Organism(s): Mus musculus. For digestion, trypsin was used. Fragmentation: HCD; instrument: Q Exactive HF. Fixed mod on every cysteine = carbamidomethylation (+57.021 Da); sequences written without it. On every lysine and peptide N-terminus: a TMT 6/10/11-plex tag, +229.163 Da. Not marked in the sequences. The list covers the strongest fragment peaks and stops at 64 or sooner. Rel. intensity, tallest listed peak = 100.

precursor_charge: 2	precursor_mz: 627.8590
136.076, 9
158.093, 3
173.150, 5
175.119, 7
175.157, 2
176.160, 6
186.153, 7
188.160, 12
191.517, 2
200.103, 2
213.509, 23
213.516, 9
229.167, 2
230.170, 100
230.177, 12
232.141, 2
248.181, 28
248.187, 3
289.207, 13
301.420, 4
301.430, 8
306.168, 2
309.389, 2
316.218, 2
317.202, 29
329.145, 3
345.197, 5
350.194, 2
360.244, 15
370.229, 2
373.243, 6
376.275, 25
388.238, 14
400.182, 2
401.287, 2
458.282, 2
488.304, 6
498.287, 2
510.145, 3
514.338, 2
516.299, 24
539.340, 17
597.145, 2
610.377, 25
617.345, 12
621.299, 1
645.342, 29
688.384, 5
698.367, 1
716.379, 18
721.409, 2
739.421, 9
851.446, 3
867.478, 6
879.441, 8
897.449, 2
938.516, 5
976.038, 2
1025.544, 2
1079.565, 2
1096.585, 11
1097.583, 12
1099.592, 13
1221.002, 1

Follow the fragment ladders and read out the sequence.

Neutral precursor mass: 1253.703 Da, from m/z 627.8590 at charge 2+.

y ions: C-terminus first, starting mass water plus a proton (19.018):
y1 376.275: +357.257 = K(+229.16)
y2 539.340: +163.065 = Y
y3 610.377: +71.037 = A
y4 739.421: +129.044 = E
y5 867.478: +128.057 = Q
y6 938.516: +71.038 = A
Whole peptide (MH+) minus the last y ion: 316.19 = S with the terminal +229.16

The b series is read from the N-terminus and starts from a proton (1.007):
b1 317.202: +316.195 = S with the terminal +229.16
b2 388.238: +71.036 = A
b3 516.299: +128.061 = Q
b4 645.342: +129.043 = E
b5 716.379: +71.037 = A
b6 879.441: +163.062 = Y
Subtract the last b ion from the whole peptide (MH+, less water): 357.26 = K(+229.16)

SAQEAYK is the matched peptide, and its calculated mass is 1253.702 Da.

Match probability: 0.99
What each peak is:
- 136.076: imm Y
- 200.103: internal-AQ
- 230.170: intact tag
- 289.207: a1+
- 317.202: b1+
- 329.145: internal-AQE
- 360.244: a2+
- 370.229: b2-H2O+
- 376.275: y1+
- 388.238: b2+
- 400.182: internal-AQEA
- 488.304: a3+
- 498.287: b3-H2O+
- 516.299: b3+
- 539.340: y2+
- 610.377: y3+
- 617.345: a4+
- 645.342: b4+
- 688.384: a5+
- 698.367: b5-H2O+
- 716.379: b5+
- 721.409: y4-H2O+
- 739.421: y4+
- 851.446: a6+
- 867.478: y5+
- 879.441: b6+
- 938.516: y6+